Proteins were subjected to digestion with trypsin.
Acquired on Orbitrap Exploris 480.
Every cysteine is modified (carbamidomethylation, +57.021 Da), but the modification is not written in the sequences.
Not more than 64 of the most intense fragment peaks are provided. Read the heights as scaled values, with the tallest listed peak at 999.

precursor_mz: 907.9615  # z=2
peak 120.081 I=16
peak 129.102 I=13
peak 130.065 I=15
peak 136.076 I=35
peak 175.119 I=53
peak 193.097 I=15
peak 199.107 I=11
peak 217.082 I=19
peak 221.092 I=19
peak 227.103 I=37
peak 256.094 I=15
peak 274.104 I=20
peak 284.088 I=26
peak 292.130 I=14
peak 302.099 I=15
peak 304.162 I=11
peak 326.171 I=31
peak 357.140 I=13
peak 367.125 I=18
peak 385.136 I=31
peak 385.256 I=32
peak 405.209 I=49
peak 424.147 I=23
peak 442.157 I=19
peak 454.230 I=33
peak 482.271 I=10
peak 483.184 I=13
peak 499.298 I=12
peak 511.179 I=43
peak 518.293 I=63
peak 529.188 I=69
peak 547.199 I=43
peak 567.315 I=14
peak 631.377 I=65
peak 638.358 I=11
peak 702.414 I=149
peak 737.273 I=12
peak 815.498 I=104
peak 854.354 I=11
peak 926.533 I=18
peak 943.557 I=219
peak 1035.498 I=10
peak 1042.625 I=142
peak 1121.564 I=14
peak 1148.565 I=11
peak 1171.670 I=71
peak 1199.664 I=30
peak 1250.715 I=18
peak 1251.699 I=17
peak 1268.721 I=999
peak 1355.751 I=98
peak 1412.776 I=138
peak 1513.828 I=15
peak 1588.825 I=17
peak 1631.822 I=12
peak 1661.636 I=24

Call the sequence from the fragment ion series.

The neutral mass of the precursor (m/z 907.9615, 2+) is 1813.908 Da.

y series read C-terminus first; origin at water plus a proton (19.018):
y1 175.119: +156.101 = R
y2 304.162: +129.043 = E
y3 405.209: +101.047 = T
y4 518.293: +113.084 = L/I
y5 631.377: +113.084 = L/I
y6 702.414: +71.037 = A
y7 815.498: +113.084 = L/I
y8 943.557: +128.059 = Q
y9 1042.625: +99.068 = V
y10 1171.670: +129.045 = E
y11 1268.721: +97.051 = P
y12 1355.751: +87.030 = S
y13 1412.776: +57.025 = G
y14 1513.828: +101.052 = T
What is left from the last y ion to MH+: 301.09 = a gap, perhaps D + W

b series, N-terminal residue first, counted from a proton (1.007):
b? 302.099: +301.092 = a gap, perhaps D + W
b? 547.199: +245.100 = a gap, perhaps M + N

Combined: <gap 301.092>TGSPEVQLALLTER. These steps give only the mass of each gap. Any L could be I.

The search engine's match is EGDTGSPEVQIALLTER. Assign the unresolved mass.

301.092 = EGD (calculated 301.091)
The peptide's calculated mass is 1813.906 Da.

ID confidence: 99%
Ion assignments: {"y1": 175.119, "y2": 304.162, "y3": 405.209, "y4": 518.293, "y5": 631.377, "y6": 702.414, "y7": 815.498, "y8": 943.557, "y9": 1042.625, "y10": 1171.670, "y11": 1268.721, "y12": 1355.751, "y13": 1412.776, "y14": 1513.828, "b3": 302.099, "b6": 547.199, "y8-NH3": 926.533, "y11-H2O": 1250.715, "y11-NH3": 1251.699, "b3-H2O": 284.088, "b4-H2O": 385.136, "b5-H2O": 442.157, "b6-H2O": 529.188, "b9-H2O": 854.354, "a3": 274.104, "PE-CO internal": 199.107, "DT internal": 217.082, "PE internal": 227.103, "PEV internal": 326.171, "PEVQ internal": 454.230, "PEVQI internal": 567.315}